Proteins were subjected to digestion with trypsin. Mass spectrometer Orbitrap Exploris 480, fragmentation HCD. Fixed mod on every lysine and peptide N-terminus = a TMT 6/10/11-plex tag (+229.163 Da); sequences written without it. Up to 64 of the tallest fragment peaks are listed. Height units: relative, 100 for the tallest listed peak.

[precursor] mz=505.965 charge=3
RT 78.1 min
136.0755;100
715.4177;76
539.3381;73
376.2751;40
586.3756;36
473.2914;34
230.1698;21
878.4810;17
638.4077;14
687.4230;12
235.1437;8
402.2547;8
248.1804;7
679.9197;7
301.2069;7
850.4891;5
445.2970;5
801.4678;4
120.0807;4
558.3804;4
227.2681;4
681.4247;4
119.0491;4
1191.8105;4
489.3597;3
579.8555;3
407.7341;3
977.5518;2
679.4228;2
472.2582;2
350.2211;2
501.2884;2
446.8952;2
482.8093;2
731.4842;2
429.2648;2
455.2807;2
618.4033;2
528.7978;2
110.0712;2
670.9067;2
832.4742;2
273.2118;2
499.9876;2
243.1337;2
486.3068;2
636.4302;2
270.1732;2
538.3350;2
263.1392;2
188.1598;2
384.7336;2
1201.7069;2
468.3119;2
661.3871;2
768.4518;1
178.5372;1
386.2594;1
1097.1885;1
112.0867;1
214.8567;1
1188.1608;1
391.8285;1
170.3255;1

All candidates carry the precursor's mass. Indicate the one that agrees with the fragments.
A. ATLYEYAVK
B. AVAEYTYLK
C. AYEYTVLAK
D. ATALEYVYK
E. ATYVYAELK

D: ATALEYVYK.

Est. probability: 0.99
Identified fragments: imm(Y) = 136.0755, cleaved tag = 230.1698, internal-YV-CO = 235.1437, internal-LE = 243.1337, internal-YV = 263.1392, y2++ = 270.1732, a1+ = 273.2118, b1+ = 301.2069, y1+ = 376.2751, b2+ = 402.2547, a3+ = 445.2970, b3-H2O+ = 455.2807, b3+ = 473.2914, y2+ = 539.3381, a4+ = 558.3804, b4+ = 586.3756, y3+ = 638.4077, a5+ = 687.4230, b5+ = 715.4177, y4+ = 801.4678, a6+ = 850.4891, b6+ = 878.4810, b7+ = 977.5518